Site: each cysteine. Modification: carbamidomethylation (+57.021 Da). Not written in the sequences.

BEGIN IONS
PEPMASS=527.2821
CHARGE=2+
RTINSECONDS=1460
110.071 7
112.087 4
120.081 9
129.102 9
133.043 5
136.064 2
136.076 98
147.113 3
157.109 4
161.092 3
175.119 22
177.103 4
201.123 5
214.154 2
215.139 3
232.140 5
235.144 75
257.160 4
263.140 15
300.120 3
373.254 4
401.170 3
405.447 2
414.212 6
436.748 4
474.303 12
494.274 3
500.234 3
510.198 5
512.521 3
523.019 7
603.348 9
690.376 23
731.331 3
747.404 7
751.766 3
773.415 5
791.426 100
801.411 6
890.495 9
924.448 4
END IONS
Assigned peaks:
175.119 → y1
373.254 → y3
474.303 → y4
603.348 → y5
690.376 → y6
791.426 → y7
890.495 → y8
263.140 → b2
157.109 → y1-H2O
257.160 → y2-NH3
773.415 → y7-H2O
436.748 → y8-H2O^2
235.144 → a2
201.123 → int VT
112.087 → Imm-R-NH3
136.076 → Imm-Y
Call: YVTSETVVR
P(correct): 99%
Modifications: none; Molecular formula: C46H76N12O16; Intensity explained: 78%; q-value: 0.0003; Source protein: Plasma serine protease inhibitor (SERPINA5, P05154); Organism: Homo sapiens; Termini: one end was not made by the enzyme; Stretches of unproven order: none

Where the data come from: Material from Homo sapiens was analysed. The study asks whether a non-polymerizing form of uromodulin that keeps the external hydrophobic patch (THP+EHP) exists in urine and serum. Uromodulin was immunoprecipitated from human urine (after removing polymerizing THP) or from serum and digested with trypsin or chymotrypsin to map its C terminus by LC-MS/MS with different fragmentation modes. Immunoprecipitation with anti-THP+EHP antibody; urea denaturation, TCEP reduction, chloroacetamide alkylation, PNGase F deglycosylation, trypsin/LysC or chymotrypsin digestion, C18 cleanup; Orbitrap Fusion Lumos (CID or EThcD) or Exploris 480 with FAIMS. The sample: material: urine; method: Orbitrap Exploris 480, FAIMS 3 compensation voltages, 180 min gradient. Digested with trypsin. The peptide ions were fragmented by HCD.